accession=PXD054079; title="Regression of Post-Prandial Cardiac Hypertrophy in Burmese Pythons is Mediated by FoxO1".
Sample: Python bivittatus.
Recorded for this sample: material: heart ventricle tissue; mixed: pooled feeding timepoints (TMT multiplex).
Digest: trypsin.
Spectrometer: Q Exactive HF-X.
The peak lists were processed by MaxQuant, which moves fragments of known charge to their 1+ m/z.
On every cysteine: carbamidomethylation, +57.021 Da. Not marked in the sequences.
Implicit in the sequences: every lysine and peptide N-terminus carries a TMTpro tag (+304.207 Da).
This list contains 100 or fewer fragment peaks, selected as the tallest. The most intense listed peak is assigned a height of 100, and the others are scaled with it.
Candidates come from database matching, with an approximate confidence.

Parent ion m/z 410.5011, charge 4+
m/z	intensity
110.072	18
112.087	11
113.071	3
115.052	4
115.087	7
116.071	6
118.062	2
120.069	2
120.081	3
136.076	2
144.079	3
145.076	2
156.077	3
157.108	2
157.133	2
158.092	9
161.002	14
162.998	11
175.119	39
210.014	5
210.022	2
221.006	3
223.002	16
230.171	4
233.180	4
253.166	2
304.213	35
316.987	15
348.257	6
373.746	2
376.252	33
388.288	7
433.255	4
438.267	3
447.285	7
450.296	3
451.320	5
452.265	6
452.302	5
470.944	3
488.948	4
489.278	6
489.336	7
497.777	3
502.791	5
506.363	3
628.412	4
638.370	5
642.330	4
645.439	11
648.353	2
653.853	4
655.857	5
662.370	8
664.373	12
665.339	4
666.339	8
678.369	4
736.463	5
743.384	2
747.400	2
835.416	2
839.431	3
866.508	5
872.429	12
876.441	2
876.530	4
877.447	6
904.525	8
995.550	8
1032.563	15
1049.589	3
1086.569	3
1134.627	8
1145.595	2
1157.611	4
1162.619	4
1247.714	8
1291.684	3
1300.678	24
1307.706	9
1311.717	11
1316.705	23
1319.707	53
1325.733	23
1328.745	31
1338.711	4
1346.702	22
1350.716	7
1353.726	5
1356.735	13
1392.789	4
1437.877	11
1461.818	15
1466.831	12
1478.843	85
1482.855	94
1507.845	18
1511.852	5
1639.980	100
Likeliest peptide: ALREEEKR
Confidence: almost certain, 99%
Not ruled out: none close
Chemical formula: C58[13C]14H125N17[15N]4O21
Explained intensity: 17%
Cleavages seen: 7 of 7
From protein: Coiled-coil domain-containing protein 134 (CCDC134, A0A9F2R3Y6)
Observed mass: 1637.975 Da
Order not shown by the fragments: none
Assigned peaks: 175.119 y1, 304.213 y2 2+, 736.463 y3, 433.255 y4 2+, 497.777 y5 2+, 376.252 b1, 489.336 b2, 645.439 b3, 452.265 b5 2+, 1032.563 b6, 157.108 y1-H2O, 158.092 y1-NH3, 628.412 b3-NH3, 348.257 a1, 112.087 imm. R-NH3